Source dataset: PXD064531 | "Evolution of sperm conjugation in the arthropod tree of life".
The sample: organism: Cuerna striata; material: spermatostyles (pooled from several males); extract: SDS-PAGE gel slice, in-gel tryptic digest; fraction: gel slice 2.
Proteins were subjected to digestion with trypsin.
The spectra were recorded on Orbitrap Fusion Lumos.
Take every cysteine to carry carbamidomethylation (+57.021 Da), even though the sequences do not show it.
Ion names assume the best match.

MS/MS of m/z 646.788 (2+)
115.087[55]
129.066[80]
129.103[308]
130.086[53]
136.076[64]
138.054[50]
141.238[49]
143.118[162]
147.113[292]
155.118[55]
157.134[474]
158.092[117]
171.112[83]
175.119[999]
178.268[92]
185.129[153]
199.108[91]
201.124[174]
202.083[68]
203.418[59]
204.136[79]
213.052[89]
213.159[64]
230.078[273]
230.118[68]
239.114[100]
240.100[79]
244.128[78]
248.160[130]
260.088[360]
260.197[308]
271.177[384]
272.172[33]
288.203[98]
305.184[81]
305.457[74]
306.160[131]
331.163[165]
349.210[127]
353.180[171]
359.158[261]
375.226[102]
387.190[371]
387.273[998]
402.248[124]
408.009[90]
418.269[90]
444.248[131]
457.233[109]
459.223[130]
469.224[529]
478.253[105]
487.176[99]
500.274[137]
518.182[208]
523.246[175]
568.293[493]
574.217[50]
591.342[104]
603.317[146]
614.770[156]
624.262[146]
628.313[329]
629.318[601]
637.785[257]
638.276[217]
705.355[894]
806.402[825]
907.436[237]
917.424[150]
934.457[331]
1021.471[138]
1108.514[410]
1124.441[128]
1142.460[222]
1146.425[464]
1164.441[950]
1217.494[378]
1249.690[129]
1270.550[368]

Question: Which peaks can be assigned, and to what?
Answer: 175.119: y1 +R, 306.160: y2 +M, 469.224: y3 +Y, 568.293: y4 +V, 705.355: y5 +H, 353.180: y5 2+, 806.402: y6 +T, 934.457: y7 +Q, 230.078: b2 +DN, 487.176: b4 +EQ, 158.092: y1-NH3, 459.223: y7-NH3 2+, 523.246: y8-H2O 2+, 213.052: b2-NH3, 202.083: a2, 637.785: precursor-H2O 2+, 638.276: precursor-NH3 2+, 359.158: EQT internal, 136.076: imm(Y)

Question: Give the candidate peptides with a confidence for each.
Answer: DNEQTHVYMR
Reliability: 99%
Likely also present: AISNSNDLETTK, charge 2, m/z 646.82; its peaks: 147.113: y1, 185.129: b2, 248.160: y2, 349.210: y3, 478.253: y4, 907.436: y8, 1108.514: y10